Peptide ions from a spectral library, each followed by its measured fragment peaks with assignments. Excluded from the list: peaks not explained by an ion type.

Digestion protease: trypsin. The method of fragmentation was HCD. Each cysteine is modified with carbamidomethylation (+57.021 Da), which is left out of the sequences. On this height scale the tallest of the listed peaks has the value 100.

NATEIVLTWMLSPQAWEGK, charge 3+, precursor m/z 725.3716
147.113 (4.6) <y1+>
158.092 (34.3) <a2+>
159.092 (90.7) <W immonium>
186.087 (26.6) <b2+>
201.123 (6.9) <internal LS>
204.134 (22.5) <y2+>
217.137 (4.5) <internal ML-CO>
226.118 (22.4) <internal PQ>
231.097 (8.2) <internal TE>
245.133 (4.4) <internal ML>
269.124 (15.0) <b3-H2O+>
287.136 (5.8) <b3+>
288.134 (5.7) <internal TW>
297.155 (23.1) <internal PQA>
315.165 (14.7) <y3-H2O+>
333.177 (17.5) <y3+>
344.183 (6.1) <internal TEI>
384.189 (6.0) <internal SPQA>
398.166 (16.7) <b4-H2O+>
399.154 (5.2) <b4-NH3+>
408.206 (30.4) <y7++>
416.179 (9.1) <b4+>
483.232 (5.4) <internal PQAW>
511.248 (6.9) <b5-H2O+>
519.258 (35.0) <y4+>
529.264 (19.0) <b5+>
590.295 (31.8) <y5+>
612.282 (16.8) <internal PQAWE>
628.330 (19.7) <b6+>
701.326 (6.3) <y6-NH3+>
718.356 (15.8) <y6+>
741.425 (6.5) <b7+>
815.404 (100.0) <y7+>
824.449 (6.8) <b8-H2O+>
842.460 (9.2) <b8+>
902.433 (79.0) <y8+>
1010.528 (21.6) <b9-H2O+>
1015.517 (46.9) <y9+>
1146.560 (14.3) <y10+>
Confidence: near certain